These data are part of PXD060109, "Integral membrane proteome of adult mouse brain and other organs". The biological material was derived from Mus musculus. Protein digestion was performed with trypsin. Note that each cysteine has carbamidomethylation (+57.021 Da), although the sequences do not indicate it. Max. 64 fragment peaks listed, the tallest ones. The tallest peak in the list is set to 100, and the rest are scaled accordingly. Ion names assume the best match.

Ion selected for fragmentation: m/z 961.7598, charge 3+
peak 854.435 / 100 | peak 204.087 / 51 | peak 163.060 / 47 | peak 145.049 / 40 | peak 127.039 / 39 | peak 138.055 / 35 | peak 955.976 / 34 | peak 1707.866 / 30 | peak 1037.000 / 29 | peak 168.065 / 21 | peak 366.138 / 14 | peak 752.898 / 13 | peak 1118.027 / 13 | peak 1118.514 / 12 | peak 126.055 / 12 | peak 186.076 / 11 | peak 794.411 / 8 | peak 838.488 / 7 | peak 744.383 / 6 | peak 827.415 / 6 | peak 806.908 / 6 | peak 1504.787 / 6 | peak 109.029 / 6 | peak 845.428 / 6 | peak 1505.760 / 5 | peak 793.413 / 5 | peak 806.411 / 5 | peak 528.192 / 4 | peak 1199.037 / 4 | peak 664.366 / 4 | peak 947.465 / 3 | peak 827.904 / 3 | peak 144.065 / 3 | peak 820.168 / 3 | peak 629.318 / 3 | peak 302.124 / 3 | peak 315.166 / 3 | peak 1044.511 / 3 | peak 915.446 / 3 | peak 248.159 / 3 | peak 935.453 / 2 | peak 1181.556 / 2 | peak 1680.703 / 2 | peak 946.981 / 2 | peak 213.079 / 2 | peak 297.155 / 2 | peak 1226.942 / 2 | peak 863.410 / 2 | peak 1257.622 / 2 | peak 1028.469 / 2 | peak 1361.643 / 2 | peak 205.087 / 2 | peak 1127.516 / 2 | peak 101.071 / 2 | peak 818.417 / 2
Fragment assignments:
* 248.159 = y2
* 315.166 = b3
* 664.366 = b6
* 793.413 = b7
* 1044.511 = b10
* 1257.622 = b12
* 629.318 = b12^2+
* 297.155 = b3-18
* 138.055 = oxonium HexNAc fragment
* 144.065 = oxonium HexNAc fragment
* 168.065 = oxonium HexNAc-2H2O
* 186.076 = oxonium HexNAc-H2O
* 204.087 = oxonium HexNAc
* 366.138 = oxonium HexHexNAc
* 528.192 = oxonium Hex2HexNAc
* 752.898 = Y0^2+
* 854.435 = Y1^2+
* 955.976 = Y2^2+
* 1037.000 = Y3^2+
* 1118.027 = Y4^2+
* 1199.037 = Y5^2+
* 1504.787 = Y0
* 1707.866 = Y1
* 101.071 = imm Q
* 205.087 = oxonium HexNAc iso1
What it could be:
- VSQVLHEGGHN[Glycan:HexNAc2Hex6]VTK [90%]
Mass error: +0.9 ppm
Share of listed intensity explained: 62%
Backbone bonds with an ion: 5 of 13
Order not fixed by the main ion series: V1-Q3, V4-H6, G8-H10, N11-V12, T13-K14